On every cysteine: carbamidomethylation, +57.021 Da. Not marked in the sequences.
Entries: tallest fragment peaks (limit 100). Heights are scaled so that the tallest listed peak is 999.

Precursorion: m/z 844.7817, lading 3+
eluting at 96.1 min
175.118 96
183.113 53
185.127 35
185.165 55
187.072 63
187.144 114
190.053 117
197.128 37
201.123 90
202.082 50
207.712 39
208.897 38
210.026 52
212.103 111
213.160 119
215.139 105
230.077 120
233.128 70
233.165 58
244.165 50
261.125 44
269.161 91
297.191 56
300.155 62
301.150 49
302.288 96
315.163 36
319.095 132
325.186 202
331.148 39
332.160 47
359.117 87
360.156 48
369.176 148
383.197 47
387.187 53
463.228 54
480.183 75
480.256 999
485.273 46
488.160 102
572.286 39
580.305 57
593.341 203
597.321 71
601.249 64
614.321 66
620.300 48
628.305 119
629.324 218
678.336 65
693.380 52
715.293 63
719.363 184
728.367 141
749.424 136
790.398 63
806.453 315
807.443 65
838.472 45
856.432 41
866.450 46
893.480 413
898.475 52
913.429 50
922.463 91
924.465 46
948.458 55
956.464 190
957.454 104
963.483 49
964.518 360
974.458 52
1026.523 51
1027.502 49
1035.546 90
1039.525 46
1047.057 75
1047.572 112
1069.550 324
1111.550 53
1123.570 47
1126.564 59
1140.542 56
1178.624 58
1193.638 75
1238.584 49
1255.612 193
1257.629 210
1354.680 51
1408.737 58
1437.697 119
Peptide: NDEELNKLLGEVTIASGGVLPNIH - 0.99
Mods: none | Elemental formula: C110H182N30O38 | Precursor error: +0.1 ppm | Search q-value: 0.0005 | Observed mass: 2531.323 Da | Specificity: one end was not made by the enzyme | Residues the ladder does not order: N1-D2, K7-L8, G18-V19, I23-H24
Peak assignments:
m/z 183.113: VT-H2O internal
m/z 185.127: IA internal
m/z 185.165: VL-CO internal
m/z 187.072: GE internal
m/z 187.144: TI-CO internal
m/z 197.128: TI-H2O internal
m/z 201.123: VT internal
m/z 202.082: a2
m/z 212.103: PN internal
m/z 213.160: VL internal
m/z 215.139: TI internal
m/z 230.077: b2
m/z 269.161: y2
m/z 300.155: LGE internal
m/z 301.150: SGGV internal
m/z 325.186: LPN internal
m/z 359.117: b3
m/z 383.197: y3
m/z 387.187: GEVT internal
m/z 463.228: y4-NH3
m/z 480.256: y4
m/z 485.273: ELNK internal
m/z 488.160: b4
m/z 593.341: y5
m/z 601.249: b5
m/z 628.305: b11^2+
m/z 715.293: b6
m/z 719.363: b13-H2O^2+
m/z 728.367: b13^2+
m/z 749.424: y7
m/z 806.453: y8
m/z 893.480: y9
m/z 956.464: b8
m/z 964.518: y10
m/z 1069.550: b9
m/z 1123.570: b22-H2O^2+
m/z 1126.564: b10
m/z 1238.584: b11-NH3
m/z 1255.612: b11
m/z 1354.680: b12
m/z 1437.697: b13-H2O

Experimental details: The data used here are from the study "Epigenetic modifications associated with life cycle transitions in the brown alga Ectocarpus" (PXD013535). Sampled organism(s): Ectocarpus siliculosus. Recorded for this sample: strain: Ec32; material: histones from isolated nuclei; extract: acid-extracted histones, SDS-PAGE gel band, protease digest. The peptides come from proteins digested with trypsin. Spectra were acquired by HCD fragmentation; the instrument was Q Exactive HF-X.